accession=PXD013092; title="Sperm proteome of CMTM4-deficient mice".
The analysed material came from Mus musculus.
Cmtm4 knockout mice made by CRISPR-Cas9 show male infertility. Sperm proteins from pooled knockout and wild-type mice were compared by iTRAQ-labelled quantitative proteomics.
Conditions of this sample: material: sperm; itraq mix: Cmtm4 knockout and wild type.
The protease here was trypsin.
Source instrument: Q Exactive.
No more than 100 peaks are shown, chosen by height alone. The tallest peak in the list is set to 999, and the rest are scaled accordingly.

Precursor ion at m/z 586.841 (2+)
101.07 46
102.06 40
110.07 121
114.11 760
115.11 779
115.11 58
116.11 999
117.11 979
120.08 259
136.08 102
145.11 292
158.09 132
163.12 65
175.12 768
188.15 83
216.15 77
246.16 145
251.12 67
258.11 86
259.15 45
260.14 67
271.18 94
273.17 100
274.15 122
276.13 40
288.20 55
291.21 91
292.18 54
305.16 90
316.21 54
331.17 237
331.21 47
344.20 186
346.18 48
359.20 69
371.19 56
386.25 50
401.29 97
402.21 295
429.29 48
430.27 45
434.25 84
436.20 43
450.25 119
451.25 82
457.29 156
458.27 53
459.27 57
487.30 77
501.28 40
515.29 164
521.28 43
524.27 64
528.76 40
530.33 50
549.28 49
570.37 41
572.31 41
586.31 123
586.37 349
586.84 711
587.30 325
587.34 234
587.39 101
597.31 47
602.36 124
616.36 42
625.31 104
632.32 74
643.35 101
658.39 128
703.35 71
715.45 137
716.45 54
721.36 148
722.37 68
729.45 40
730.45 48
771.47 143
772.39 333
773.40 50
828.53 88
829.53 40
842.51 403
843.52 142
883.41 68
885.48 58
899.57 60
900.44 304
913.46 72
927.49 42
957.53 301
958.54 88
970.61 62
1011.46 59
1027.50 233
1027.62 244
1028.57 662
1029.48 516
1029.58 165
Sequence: (itraq4)-ADALQEIIR
Certainty: firm
PTMs: an iTRAQ 4-plex tag on the N-terminus
Chemical formula: C48[13C]3H89N14[15N]O16
Monoisotopic mass: 1171.6683 Da
Precursor neutral mass: 1171.667 Da
Cleavage: one end was not made by the enzyme
Order taken from the database: none
Fragment assignments: imm(Q) (101.07) | imm(E) (102.06) | reporter ion (114.11) | reporter ion (115.11) | reporter ion (115.11) | reporter ion (116.11) | reporter ion (117.11) | cleaved tag (145.11) | y1-NH3 (158.09) | y1 (175.12) | a1 (188.15) | b1 (216.15) | y2-NH3 (271.18) | y2 (288.20) | b2 (331.17) | internal LQE (371.19) | y3 (401.29) | b3 (402.21) | a4 (487.30) | b4 (515.29) | y4 (530.33) | prec 2+ (586.84) | prec 2+ M+1 (587.34) | b5 (643.35) | y5 (658.39) | y6 (771.47) | b6 (772.39) | b6 M+1 (773.40) | y7 (842.51) | y7 M+1 (843.52) | b7 (885.48) | y8 (957.53) | y8 M+1 (958.54)